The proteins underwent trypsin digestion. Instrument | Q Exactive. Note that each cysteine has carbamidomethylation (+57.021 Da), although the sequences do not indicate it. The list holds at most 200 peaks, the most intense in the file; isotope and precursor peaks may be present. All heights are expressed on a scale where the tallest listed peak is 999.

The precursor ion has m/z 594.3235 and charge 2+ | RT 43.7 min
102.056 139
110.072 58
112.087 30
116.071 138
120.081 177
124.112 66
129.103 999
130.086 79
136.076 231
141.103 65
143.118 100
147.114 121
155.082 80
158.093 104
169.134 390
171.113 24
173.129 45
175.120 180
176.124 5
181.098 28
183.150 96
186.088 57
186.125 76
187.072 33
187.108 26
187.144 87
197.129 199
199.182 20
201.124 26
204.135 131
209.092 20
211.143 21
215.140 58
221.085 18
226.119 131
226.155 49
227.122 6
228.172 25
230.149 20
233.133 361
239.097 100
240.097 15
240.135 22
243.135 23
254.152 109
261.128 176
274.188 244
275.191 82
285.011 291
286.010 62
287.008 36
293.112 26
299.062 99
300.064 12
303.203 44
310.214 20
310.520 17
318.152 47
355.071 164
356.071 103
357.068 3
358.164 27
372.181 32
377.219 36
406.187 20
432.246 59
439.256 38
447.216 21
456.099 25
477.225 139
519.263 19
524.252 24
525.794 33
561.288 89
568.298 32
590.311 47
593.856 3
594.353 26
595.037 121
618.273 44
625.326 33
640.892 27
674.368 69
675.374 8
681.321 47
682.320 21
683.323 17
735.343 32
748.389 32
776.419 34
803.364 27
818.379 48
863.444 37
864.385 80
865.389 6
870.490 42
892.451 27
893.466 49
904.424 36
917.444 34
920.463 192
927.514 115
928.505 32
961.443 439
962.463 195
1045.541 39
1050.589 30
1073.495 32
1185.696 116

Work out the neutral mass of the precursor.
Evaluating 2 × (m/z − 1.00728) gives 1186.632 Da.

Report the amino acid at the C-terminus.
Lysine (K).

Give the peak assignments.
immonium E at 102.056 | y1-H2O at 129.103 | y1-NH3 at 130.086 | y1 at 147.114 | y2-H2O at 186.125 | y2-NH3 at 187.108 | b2-CH4SO at 197.129 | y2 at 204.135 | a2 at 233.133 | b3-CH4SO at 254.152 | b2 at 261.128 | y3 at 303.203 | b3 at 318.152 | y4 at 432.246 | y5 at 561.288 | y6 at 674.368 | y6 isotope at 675.374 | y8 at 870.490 | y9 at 927.514

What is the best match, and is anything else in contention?
- M(+15.99)LGPVIEEVGK 0.99

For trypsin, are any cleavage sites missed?
No site was missed.